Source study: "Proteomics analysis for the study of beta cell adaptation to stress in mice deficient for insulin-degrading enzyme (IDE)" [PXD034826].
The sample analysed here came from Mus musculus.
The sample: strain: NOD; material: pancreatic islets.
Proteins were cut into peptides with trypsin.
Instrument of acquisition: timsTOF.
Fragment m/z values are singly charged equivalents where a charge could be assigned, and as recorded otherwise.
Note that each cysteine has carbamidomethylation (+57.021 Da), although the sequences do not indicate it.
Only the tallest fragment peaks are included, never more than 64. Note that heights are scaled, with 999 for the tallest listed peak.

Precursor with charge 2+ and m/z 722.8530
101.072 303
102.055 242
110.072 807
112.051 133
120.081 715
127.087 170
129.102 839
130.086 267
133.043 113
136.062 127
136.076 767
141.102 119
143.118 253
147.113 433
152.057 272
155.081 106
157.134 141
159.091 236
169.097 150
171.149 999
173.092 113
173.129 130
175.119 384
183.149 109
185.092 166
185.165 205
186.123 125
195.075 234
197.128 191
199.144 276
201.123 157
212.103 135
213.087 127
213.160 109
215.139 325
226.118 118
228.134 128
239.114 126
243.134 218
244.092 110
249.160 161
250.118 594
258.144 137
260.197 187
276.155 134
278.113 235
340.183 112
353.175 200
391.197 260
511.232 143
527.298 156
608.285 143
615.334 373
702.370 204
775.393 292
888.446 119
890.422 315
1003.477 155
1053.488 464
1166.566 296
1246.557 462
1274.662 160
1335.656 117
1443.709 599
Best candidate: VVGGEDWSPIEEK
Assignment confidence: very high, 99%
Modifications: none
Theoretical neutral mass: 1443.6882 Da
Precursor error: +2.3 ppm
Share of listed intensity explained: 30%
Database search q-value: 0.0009
From protein: Secretogranin-2 (Scg2, Q03517)
Position in protein: 246-258
Protein's organism: Mus musculus
Explained peaks:
ion	m/z
immonium E	102.055
y1-H2O	129.102
y1-NH3	130.086
y1	147.113
immonium W	159.091
a2	171.149
b2	199.144
GGE internal	244.092
y2-H2O	258.144
y2	276.155
y5	615.334
y6	702.370
y7	888.446
y8	1003.477
y11	1246.557